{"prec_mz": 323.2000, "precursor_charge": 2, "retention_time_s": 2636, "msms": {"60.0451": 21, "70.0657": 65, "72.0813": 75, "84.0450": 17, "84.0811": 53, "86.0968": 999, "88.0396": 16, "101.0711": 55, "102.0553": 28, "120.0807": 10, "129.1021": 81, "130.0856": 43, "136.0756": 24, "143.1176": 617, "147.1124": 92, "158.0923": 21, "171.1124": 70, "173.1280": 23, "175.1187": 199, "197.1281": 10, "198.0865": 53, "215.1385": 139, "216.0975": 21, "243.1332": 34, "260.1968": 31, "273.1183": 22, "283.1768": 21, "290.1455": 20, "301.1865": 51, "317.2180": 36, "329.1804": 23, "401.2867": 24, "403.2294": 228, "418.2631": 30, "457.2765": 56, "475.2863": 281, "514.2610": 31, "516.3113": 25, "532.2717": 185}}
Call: GLGTGIK
ID confidence: 50%
Could also be: GLGTGLK, probability 50%
These differ only by I and L, which have the same mass.
Neutral mass: 644.385 Da
Fragment ions for the leading candidate: 84.0811: imm K-17; 86.0968: imm L/I; 129.1021: y1-18; 130.0856: y1-17; 143.1176: a2; 147.1124: y1; 171.1124: b2; 198.0865: int(GTG-18); 216.0975: int(GTG); 260.1968: y2; 301.1865: a4; 317.2180: y3; 329.1804: b4; 418.2631: y4; 457.2765: y5-18; 475.2863: y5

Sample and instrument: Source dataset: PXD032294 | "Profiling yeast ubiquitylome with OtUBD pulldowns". Sample from Saccharomyces cerevisiae. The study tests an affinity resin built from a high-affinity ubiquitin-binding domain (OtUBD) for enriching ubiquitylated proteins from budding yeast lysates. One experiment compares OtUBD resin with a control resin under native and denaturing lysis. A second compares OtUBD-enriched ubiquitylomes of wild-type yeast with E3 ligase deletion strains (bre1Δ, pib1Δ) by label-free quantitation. Proteolysis: trypsin. The instrument used was Q Exactive.